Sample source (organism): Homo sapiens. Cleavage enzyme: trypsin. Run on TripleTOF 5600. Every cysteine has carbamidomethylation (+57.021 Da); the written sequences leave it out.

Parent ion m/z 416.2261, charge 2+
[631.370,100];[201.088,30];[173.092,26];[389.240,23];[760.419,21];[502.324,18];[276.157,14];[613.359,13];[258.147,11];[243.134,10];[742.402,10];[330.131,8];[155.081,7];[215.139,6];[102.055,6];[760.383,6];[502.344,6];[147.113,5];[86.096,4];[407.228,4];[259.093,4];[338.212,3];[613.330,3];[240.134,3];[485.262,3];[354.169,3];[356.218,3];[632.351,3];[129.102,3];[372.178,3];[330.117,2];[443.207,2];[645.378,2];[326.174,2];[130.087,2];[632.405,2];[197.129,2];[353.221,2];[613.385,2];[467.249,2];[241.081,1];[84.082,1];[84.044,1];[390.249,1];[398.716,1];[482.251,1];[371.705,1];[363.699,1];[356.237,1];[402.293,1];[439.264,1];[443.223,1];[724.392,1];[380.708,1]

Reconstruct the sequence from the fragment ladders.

The precursor sits at m/z 416.2261 with charge 2+, so the neutral mass is 830.438 Da.

y series from the C-terminal end, starting value H2O + H+ (19.018):
y1 147.113: +128.095 = K
y2 276.157: +129.044 = E
y3 389.240: +113.083 = L/I
y4 502.324: +113.084 = L/I
y5 631.370: +129.046 = E
y6 760.419: +129.049 = E
From the final y ion to the whole peptide (MH+): 71.03 = A

For the b series, read from the N-terminus and start from a proton (1.007):
b2 201.088: +200.081 = possibly A + E (order not shown)
b3 330.131: +129.043 = E
b4 443.207: +113.076 = L/I
What is left from the last b ion to MH+ less water: 370.23 = a gap of unknown composition

Spectrum assigned to AEEILEK (calc. 830.439 Da). The steps do not tell L from I, so the letters chosen there are not shown by the ladders.

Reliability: almost certain
Fragment matches: 84.044 -> Imm-E-H2O; 84.082 -> Imm-K-NH3; 86.096 -> Imm-L/I; 102.055 -> Imm-E; 129.102 -> y1-H2O; 130.087 -> y1-NH3; 147.113 -> y1; 173.092 -> a2; 201.088 -> b2; 215.139 -> int. EI-CO; 241.081 -> int. EE-H2O; 243.134 -> int. EI; 258.147 -> y2-H2O; 259.093 -> int. EE; 276.157 -> y2; 330.131 -> b3; 354.169 -> int. EEI-H2O; 356.218 -> int. EIL; 371.705 -> y6-H2O++; 372.178 -> int. EEI; 380.708 -> y6++; 389.240 -> y3; 407.228 -> prec-H2O++; 443.207 -> b4; 485.262 -> int. EEIL; 502.324 -> y4; 613.359 -> y5-H2O; 631.370 -> y5; 742.402 -> y6-H2O; 760.419 -> y6